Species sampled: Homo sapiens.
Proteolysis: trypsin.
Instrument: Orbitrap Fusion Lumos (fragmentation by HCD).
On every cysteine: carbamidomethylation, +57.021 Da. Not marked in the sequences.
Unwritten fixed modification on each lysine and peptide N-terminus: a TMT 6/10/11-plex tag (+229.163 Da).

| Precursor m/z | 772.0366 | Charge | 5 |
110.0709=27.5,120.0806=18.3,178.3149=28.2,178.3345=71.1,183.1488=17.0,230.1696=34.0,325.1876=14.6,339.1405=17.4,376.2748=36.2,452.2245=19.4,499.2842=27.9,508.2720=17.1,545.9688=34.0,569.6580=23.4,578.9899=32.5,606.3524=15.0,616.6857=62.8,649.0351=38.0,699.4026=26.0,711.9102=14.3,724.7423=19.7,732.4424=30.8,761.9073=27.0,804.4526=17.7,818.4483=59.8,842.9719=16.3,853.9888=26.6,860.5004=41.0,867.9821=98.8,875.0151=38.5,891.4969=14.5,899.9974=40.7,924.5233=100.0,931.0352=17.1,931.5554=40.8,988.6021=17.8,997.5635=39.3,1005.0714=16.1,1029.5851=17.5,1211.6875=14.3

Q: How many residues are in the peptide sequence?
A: 27 amino acid residues.

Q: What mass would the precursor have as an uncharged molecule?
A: In daltons, 3855.147, from (m/z − 1.00728) × 5.

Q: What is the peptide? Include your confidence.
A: YWGKRDEELVLPINSSLSVTLHQDQLK, probability 0.99

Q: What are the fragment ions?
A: 376.2748: y1, 732.4424: y4, 860.5004: y5, 997.5635: y6, 499.2842: y6++, 1211.6875: y8, 606.3524: y8++, 699.4026: y10++, 842.9719: y13++, 899.9974: y14++, 1005.0714: y16++, 761.9073: b8++, 508.2720: b8+++, 818.4483: b9++, 545.9688: b9+++, 867.9821: b10++, 578.9899: b10+++, 924.5233: b11++, 616.6857: b11+++, 649.0351: b12+++, 1029.5851: b13++, 724.7423: b14+++, 325.1876: internal-PIN, 110.0709: imm. H, 230.1696: tag ion

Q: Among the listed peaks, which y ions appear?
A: y1, y4, y5, y6, y8, y10, y13, y14 and y16.

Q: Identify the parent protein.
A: Diphosphomevalonate decarboxylase (MVD, P53602), residues 23 to 49.

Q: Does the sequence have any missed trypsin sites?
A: 2 left uncut: after K4 and R5.

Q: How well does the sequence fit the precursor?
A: Theoretical m/z 772.0373; mass error -1.0 ppm.